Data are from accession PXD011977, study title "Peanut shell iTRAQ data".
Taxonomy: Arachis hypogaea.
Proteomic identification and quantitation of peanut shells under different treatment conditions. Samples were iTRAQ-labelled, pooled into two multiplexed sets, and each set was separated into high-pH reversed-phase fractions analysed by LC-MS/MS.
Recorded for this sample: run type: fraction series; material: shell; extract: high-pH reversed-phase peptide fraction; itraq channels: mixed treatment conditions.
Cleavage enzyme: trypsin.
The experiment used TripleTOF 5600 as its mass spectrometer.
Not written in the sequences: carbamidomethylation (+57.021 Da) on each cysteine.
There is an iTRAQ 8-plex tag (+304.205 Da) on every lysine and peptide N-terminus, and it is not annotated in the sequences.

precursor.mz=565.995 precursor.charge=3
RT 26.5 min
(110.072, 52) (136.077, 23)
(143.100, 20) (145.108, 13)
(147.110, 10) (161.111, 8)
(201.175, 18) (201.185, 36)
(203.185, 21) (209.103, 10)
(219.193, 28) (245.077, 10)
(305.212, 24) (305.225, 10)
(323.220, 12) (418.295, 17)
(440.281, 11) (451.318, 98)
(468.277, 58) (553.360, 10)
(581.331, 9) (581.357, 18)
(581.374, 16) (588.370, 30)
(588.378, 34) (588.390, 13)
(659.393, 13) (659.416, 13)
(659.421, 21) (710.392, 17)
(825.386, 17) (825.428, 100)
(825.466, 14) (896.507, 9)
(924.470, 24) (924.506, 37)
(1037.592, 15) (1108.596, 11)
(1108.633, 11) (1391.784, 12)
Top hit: YLEDVLAHK (confidence 0.99)
Mods: only the fixed ones | Chemical formula: C64[13C]14H126N18[15N]2O21 | Bonds covered: 8 of 8 | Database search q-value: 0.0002
Peak annotations:
(110.072, 52)(imm(H)) (136.077, 23)(imm(Y))
(143.100, 20)(none) (145.108, 13)(none)
(147.110, 10)(none) (161.111, 8)(none)
(201.175, 18)(none) (201.185, 36)(none)
(203.185, 21)(none) (209.103, 10)(int AH)
(219.193, 28)(none) (245.077, 10)(int ED)
(305.212, 24)(whole tag) (305.225, 10)(none)
(323.220, 12)(none) (418.295, 17)(none)
(440.281, 11)(a1) (451.318, 98)(y1)
(468.277, 58)(b1) (553.360, 10)(a2)
(581.331, 9)(none) (581.357, 18)(b2)
(581.374, 16)(none) (588.370, 30)(none)
(588.378, 34)(y2) (588.390, 13)(none)
(659.393, 13)(none) (659.416, 13)(y3)
(659.421, 21)(none) (710.392, 17)(b3)
(825.386, 17)(none) (825.428, 100)(b4)
(825.466, 14)(none) (896.507, 9)(a5)
(924.470, 24)(none) (924.506, 37)(b5)
(1037.592, 15)(b6) (1108.596, 11)(none)
(1108.633, 11)(b7) (1391.784, 12)(none)